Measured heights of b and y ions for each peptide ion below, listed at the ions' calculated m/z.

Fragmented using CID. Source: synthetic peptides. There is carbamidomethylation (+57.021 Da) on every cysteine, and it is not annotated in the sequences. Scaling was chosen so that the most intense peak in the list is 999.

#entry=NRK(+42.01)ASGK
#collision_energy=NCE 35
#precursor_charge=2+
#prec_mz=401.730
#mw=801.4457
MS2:
[656.347]=999 (b6)
[512.294]=669 (b4)
[599.326]=649 (b5)
[291.166]=400 (y3)
[204.134]=270 (y2)
[147.113]=200 (y1)
[532.309]=200 (y5)
[271.151]=160 (b2)
[441.257]=140 (b3)
[362.203]=130 (y4)
[344.709]=100 (y6++)
[328.677]=30 (b6++)
[300.167]=20 (b5++)
[688.410]=10 (y6)

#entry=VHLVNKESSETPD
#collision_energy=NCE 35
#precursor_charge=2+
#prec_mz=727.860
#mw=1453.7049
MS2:
[1224.622]=999 (b11)
[612.815]=360 (b11++)
[1218.585]=280 (y11)
[231.098]=210 (y2)
[1123.574]=200 (b10)
[332.145]=190 (y3)
[350.219]=190 (b3)
[678.326]=190 (y12++)
[635.252]=160 (y6)
[237.135]=140 (b2)
[691.425]=110 (b6)
[1105.501]=110 (y10)
[661.341]=90 (b12++)
[1006.432]=80 (y9)
[548.220]=60 (y5)
[449.287]=50 (b4)
[820.468]=50 (b7)
[563.330]=30 (b5)
[994.532]=30 (b9)
[410.737]=20 (b7++)
[562.291]=20 (b10++)
[892.389]=20 (y8)
[346.216]=10 (b6++)
[446.698]=10 (y8++)
[609.796]=10 (y11++)
[907.500]=10 (b8)

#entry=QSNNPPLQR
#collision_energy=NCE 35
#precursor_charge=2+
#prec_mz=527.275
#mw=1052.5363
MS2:
[610.367]=999 (y5)
[513.314]=250 (y4)
[444.184]=150 (b4)
[303.178]=100 (y2)
[305.687]=90 (y5++)
[724.410]=80 (y6)
[838.453]=80 (y7)
[925.485]=80 (y8)
[175.119]=70 (y1)
[463.246]=60 (y8++)
[216.098]=40 (b2)
[879.432]=40 (b8)
[416.262]=30 (y3)
[419.730]=30 (y7++)
[330.141]=20 (b3)
[362.709]=20 (y6++)
[541.237]=20 (b5)
[751.373]=20 (b7)
[257.161]=10 (y4++)

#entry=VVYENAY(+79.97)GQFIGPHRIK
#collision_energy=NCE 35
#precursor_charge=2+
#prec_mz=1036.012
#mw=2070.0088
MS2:
[986.477]=999 (y16++)
[707.431]=330 (y6)
[936.943]=300 (y15++)
[1152.664]=130 (y10)
[820.515]=120 (y7)
[906.417]=120 (b15++)
[967.584]=120 (y8)
[790.890]=80 (y13++)
[962.959]=80 (b16++)
[650.410]=70 (y5)
[919.360]=60 (b7)
[1251.508]=50 (b10)
[1364.592]=50 (b11)
[1395.693]=50 (y11)
[676.330]=30 (b6)
[733.869]=30 (y12++)
[855.412]=30 (y14++)
[1104.440]=30 (b9)
[1466.730]=30 (y12)
[416.298]=20 (y3)
[576.835]=20 (y10++)
[976.381]=20 (b8)
[1095.642]=20 (y9)
[1580.773]=20 (y13)
[491.250]=10 (b4)
[605.293]=10 (b5)
[698.350]=10 (y11++)
[1421.614]=10 (b12)
[1655.725]=10 (b14)

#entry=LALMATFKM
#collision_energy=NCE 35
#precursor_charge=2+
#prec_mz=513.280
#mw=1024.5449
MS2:
[438.754]=999 (b8++)
[841.431]=949 (y7)
[876.501]=919 (b8)
[597.307]=559 (y5)
[728.347]=539 (y6)
[748.406]=519 (b7)
[500.290]=430 (b5)
[429.253]=380 (b4)
[185.128]=340 (b2)
[421.219]=330 (y7++)
[298.213]=290 (b3)
[526.269]=260 (y4)
[425.222]=170 (y3)
[601.338]=170 (b6)
[150.058]=140 (y1)
[278.153]=130 (y2)
[912.468]=80 (y8)
[299.157]=50 (y5++)
[456.738]=30 (y8++)

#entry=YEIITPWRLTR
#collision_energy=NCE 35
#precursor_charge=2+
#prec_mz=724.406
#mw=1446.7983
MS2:
[578.353]=999 (y9++)
[293.113]=350 (b2)
[406.197]=180 (b3)
[828.484]=170 (y6)
[1273.694]=150 (b10)
[929.532]=100 (y7)
[414.746]=80 (y6++)
[521.811]=80 (y8++)
[465.269]=70 (y7++)
[642.875]=60 (y10++)
[389.251]=50 (y3)
[620.329]=50 (b5)
[1042.616]=40 (y8)
[1059.562]=40 (b8)
[276.167]=20 (y2)
[519.281]=20 (b4)
[545.352]=20 (y4)
[1155.700]=20 (y9)
[1172.646]=20 (b9)
[637.351]=10 (b10++)